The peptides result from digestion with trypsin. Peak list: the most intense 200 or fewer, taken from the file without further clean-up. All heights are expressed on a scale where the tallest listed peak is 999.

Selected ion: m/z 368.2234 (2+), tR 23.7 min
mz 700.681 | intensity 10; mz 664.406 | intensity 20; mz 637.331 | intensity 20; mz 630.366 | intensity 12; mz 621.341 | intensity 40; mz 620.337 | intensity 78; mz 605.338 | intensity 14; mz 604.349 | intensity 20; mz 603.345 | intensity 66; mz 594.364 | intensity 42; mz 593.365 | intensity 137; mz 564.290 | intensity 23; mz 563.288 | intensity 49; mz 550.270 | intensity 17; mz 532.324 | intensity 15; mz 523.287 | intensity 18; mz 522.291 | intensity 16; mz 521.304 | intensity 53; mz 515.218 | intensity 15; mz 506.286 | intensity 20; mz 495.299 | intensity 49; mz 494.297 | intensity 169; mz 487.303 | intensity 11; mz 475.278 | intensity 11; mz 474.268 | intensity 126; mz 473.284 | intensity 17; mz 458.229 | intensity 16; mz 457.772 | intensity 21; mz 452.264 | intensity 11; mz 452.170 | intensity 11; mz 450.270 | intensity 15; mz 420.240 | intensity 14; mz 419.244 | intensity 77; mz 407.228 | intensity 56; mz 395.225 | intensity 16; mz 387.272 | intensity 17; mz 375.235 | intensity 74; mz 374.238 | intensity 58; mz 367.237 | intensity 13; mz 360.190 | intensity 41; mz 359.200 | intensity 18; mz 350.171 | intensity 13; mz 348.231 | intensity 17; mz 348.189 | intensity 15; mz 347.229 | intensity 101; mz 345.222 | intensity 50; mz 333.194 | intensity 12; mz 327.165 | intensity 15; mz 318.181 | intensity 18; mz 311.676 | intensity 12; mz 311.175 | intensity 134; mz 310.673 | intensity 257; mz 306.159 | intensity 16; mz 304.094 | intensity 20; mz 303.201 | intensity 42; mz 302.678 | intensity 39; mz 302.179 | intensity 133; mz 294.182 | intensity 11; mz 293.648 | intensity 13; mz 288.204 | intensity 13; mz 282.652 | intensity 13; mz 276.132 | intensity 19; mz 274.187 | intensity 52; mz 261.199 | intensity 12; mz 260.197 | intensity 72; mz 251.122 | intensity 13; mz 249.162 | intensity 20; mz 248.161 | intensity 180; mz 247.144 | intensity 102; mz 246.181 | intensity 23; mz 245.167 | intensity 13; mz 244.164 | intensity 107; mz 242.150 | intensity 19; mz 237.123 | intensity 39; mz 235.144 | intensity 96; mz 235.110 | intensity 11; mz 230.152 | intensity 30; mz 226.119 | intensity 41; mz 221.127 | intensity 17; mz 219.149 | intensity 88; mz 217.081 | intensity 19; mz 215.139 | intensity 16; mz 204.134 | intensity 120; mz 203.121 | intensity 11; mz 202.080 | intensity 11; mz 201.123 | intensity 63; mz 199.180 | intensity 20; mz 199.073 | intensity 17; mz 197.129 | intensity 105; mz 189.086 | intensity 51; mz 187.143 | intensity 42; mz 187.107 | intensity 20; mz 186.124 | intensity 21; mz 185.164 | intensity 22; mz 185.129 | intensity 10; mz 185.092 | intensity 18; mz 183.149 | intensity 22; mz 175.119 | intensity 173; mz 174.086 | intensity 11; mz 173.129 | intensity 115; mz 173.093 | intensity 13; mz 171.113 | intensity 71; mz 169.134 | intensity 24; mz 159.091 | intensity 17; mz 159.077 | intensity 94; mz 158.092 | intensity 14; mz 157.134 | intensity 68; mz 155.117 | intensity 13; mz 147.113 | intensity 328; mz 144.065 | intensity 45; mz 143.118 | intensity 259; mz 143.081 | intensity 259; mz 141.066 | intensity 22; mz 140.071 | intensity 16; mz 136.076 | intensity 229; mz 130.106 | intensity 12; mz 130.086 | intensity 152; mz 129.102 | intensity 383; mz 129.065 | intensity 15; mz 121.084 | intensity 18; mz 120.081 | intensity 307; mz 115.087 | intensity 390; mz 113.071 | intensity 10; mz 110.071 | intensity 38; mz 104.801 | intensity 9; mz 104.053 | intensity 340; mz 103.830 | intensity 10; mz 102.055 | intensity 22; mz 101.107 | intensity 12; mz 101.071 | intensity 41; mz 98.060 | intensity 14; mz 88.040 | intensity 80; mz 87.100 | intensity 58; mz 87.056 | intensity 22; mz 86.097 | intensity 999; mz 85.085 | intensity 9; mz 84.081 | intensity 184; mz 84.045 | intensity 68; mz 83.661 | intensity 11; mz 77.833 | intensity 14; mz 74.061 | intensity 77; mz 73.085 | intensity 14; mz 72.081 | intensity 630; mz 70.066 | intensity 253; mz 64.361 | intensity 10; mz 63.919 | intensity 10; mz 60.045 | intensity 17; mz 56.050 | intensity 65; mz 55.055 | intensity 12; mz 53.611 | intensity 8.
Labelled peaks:
y1 +K 147.113
y2 +T 248.161
y3 +V 347.229
y4 +F 494.297
y5 +V 593.365
y6 +A 664.406
b2 +AA 143.081
b3 +V 242.150
y1-H2O 129.102
y1-NH3 130.086
y2-H2O 230.152
a2 115.087
internal AVF 318.181
imm(V) 72.081
imm(T) 74.061
imm(K-NH3) 84.081
imm(K) 101.107
imm(F) 120.081
imm(V) M+1 73.085
imm(K-NH3) M+1 85.085
imm(F) M+1 121.084
y1-H2O M+1 130.106
y2 M+1 249.162
y3 M+1 348.231
y4 M+1 495.299
y5 M+1 594.364
Assignment: AAVFVTK
Estimated probability: 99%
Formula: C35H58N8O9; Calculated monoisotopic mass: 734.4327 Da; Mass error: -0.6 ppm; Bond coverage: 6 of 6; Measured neutral mass: 734.432 Da